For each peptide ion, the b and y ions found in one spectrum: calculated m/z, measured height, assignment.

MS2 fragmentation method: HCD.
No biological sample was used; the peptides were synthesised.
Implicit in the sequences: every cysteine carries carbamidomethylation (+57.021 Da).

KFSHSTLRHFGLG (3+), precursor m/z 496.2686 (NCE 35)
189.123	45	y2
246.145	6	y3
250.634	6	b4++
276.171	10	b2
294.150	4	b5++
344.674	2	b6++
363.203	4	b3
393.213	10	y4
401.216	4	b7++
450.756	2	y8++
479.267	14	b8++
494.272	10	y9++
500.262	20	b4
530.272	18	y5
547.796	59	b9++
562.802	51	y10++
587.294	4	b5
606.318	51	y11++
621.331	14	b10++
649.841	100	b11++
679.852	57	y12++
686.373	20	y6
706.383	12	b12++
801.425	4	b7
900.505	27	y8
957.526	4	b8
987.537	67	y9

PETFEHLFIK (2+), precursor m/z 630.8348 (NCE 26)
147.113	32	y1
227.103	61	b2
260.197	18	y2
328.150	20	b3
407.265	19	y3
427.706	8	b7++
475.219	3	b4
501.240	19	b8++
517.787	20	y8++
520.349	11	y4
557.782	8	b9++
582.308	15	y9++
604.261	7	b5
657.408	17	y5
741.320	12	b6
786.451	19	y6
854.404	15	b7
933.519	32	y7
1001.473	24	b8
1034.567	100	y8
1114.557	24	b9
1163.609	23	y9

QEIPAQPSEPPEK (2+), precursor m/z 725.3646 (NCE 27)
147.113	1	y1
258.108	42	b2
371.193	36	b3
373.208	2	y3
470.261	39	y4
539.282	2	b5
540.272	35	y10++
596.814	12	y11++
599.304	1	y5
667.341	4	b6
686.336	2	y6
783.388	55	y7
911.447	4	y8
980.468	1	b9
982.484	5	y9
1079.537	100	y10
1192.621	9	y11

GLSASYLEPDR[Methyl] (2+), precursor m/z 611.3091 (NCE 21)
171.113	10	b2
189.135	7	y1
258.145	10	b3
329.182	6	b4
401.214	84	y3
416.214	30	b5
526.256	51	y9++
530.257	100	y4
579.277	44	b6
643.341	96	y5
692.361	31	b7
806.404	82	y6
821.404	36	b8
893.436	91	y7
964.473	19	y8
1051.505	31	y9

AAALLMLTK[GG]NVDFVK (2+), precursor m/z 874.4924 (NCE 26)
143.081	4	b2
147.113	24	y1
214.119	29	b3
246.181	15	y2
327.203	49	b4
393.250	21	y3
440.287	41	b5
508.277	26	y4
571.327	37	b6
607.345	9	y5
654.853	9	y10++
684.411	26	b7
711.395	16	y11++
721.388	29	y6
767.937	17	y12++
785.459	10	b8
801.440	11	b14++
803.455	22	y13++
963.526	40	y7
1064.573	75	y8
1177.658	74	y9
1240.708	10	b11
1308.698	100	y10
1355.735	12	b12
1421.782	27	y11
1502.804	5	b13
1534.866	4	y12
1601.872	10	b14

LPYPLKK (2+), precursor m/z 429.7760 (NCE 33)
147.113	21	y1
211.144	23	b2
243.176	2	y4++
275.208	23	y2
324.708	1	y5++
373.234	35	y6++
388.292	6	y3
471.260	5	b4
485.345	100	y4
648.408	33	y5
745.461	27	y6

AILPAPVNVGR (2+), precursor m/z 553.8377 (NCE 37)
175.119	4	y1
185.128	57	b2
232.140	3	y2
298.213	4	b3
321.190	54	y6++
331.209	3	y3
356.709	6	y7++
405.235	11	y8++
445.252	18	y4
461.777	2	y9++
544.320	10	y5
641.373	74	y6
712.410	18	y7
809.463	100	y8
922.547	6	y9